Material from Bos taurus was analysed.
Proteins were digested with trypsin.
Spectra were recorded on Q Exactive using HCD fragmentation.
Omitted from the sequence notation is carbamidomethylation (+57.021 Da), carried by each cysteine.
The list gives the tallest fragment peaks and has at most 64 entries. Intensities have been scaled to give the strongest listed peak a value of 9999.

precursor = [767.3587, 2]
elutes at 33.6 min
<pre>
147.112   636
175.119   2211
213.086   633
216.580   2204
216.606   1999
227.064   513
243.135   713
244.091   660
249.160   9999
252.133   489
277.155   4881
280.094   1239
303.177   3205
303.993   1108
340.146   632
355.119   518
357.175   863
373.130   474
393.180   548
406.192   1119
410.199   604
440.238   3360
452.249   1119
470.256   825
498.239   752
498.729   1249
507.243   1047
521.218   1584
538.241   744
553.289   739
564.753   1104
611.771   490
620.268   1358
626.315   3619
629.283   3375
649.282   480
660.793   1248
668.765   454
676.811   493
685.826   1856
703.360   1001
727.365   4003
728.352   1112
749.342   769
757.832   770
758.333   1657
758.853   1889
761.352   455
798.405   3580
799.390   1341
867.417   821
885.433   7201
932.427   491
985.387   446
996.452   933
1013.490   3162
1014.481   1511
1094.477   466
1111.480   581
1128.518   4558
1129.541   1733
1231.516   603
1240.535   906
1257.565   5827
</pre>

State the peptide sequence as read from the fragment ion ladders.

Precursor neutral mass is 1532.703 Da (m/z 767.3587, charge state 2+).

For the y series, read from the C-terminus and start from water plus a proton (19.018):
y1 175.119: +156.101 = R
y2 303.177: +128.058 = Q
y3 440.238: +137.061 = H
y4 626.315: +186.077 = W
y5 727.365: +101.050 = T
y6 798.405: +71.040 = A
y7 885.433: +87.028 = S
y8 1013.490: +128.057 = Q
y9 1128.518: +115.028 = D
y10 1257.565: +129.047 = E
Final y -> MH+: 276.15 = a mass that would fit L/I + Y

b ions, from the N-terminus, starting at a proton (1.007):
b2 277.155: +276.148 = a mass that would fit L/I + Y
b3 406.192: +129.037 = E
b4 521.218: +115.026 = D
b5 649.282: +128.064 = Q
b ion 1094.477: +445.195 = a stretch that the mass alone does not identify
Last b -> MH+ - H2O (whole peptide): 421.22 = a stretch that the mass alone does not identify

So far the sequence reads {276.148}EDQSATWHQR, with masses in place of the unread parts.

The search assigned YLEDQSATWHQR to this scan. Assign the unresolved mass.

276.148 Da is YL, whose residues add up to 276.147.
The peptide's calculated mass is 1532.701 Da.

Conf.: 99%
Identified fragments:
y(1): 175.119
int LE: 243.135
int DQ: 244.091
a(2): 249.160
b(2): 277.155
y(2): 303.177
b(3): 406.192
y(3): 440.238
y(8)-18^2: 498.239
y(8)-17^2: 498.729
y(8)^2: 507.243
b(4): 521.218
y(4): 626.315
y(10)^2: 629.283
b(5): 649.282
y(11)-18^2: 676.811
y(11)^2: 685.826
y(5): 727.365
parent-17^2: 758.853
y(6): 798.405
y(7)-18: 867.417
y(7): 885.433
y(8)-17: 996.452
y(8): 1013.490
b(9): 1094.477
y(9)-17: 1111.480
y(9): 1128.518
y(10)-17: 1240.535
y(10): 1257.565